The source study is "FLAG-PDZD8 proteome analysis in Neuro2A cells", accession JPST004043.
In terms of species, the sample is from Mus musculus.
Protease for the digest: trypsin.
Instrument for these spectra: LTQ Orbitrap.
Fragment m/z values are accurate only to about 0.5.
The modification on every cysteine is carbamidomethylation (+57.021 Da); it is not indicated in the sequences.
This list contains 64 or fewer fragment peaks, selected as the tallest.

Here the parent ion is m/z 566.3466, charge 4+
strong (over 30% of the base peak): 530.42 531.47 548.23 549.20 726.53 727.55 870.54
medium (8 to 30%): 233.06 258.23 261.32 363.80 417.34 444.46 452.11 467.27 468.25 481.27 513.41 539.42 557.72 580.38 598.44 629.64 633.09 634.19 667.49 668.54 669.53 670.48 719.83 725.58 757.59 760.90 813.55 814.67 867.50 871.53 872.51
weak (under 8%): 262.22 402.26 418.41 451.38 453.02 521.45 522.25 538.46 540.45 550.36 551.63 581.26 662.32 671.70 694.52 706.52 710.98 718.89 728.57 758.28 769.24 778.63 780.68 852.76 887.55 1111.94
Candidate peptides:
#1 RTPTTLSIKPLGAISPVLNRK (99%)
Formula: C101H180N30O28; Explained intensity: 51%; Bonds covered: 10 of 20; Source protein: PDZ domain-containing protein 8 (Pdzd8, B9EJ80)
Peak assignments:
258.23,b2
363.80,y6²⁺
417.34,y3
513.41,y4-NH3 or b15³⁺
530.42,y4
531.47,y4+i
548.23,b10²⁺
633.09,y12²⁺
670.48,b6
725.58,b14²⁺
726.53,y6
727.55,y6+i
757.59,b7
769.24,b15²⁺
813.55,y7
814.67,y7+i
867.50,b17²⁺
870.54,b8
871.53,b8+i